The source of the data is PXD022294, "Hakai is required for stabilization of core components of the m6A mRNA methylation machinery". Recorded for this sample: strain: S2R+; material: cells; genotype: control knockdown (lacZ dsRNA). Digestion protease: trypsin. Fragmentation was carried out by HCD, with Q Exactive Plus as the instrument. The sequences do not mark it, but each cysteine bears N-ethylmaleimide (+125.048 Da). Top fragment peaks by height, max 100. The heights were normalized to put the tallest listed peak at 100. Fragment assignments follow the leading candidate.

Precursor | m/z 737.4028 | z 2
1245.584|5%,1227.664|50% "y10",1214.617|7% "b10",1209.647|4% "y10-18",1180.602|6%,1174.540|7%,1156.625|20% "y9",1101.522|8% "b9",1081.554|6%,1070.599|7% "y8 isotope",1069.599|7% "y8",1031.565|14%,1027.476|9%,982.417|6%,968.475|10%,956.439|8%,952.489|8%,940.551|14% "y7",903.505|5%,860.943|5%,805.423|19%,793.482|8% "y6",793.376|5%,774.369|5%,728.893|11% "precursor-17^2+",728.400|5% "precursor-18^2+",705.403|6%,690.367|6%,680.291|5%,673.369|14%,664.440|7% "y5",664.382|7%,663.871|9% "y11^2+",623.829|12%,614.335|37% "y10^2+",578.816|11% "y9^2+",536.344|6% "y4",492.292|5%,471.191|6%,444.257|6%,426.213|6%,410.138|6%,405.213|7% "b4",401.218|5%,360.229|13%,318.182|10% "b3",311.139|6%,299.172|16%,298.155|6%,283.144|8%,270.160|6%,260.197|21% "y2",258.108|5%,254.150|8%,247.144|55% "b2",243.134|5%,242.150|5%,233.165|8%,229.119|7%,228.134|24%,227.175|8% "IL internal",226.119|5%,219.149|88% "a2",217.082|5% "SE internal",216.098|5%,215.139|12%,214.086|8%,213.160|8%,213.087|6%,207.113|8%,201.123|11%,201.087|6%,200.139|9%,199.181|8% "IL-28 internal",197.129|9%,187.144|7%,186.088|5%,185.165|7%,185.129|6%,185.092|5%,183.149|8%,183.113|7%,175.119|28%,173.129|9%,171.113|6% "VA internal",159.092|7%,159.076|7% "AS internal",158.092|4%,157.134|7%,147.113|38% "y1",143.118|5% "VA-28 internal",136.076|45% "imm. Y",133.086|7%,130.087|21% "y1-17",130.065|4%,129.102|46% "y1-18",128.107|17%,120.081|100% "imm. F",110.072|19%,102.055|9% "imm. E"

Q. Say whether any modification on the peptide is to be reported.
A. No, none.

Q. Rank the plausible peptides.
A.
* FVASEFEKYILK (very strong, 99%)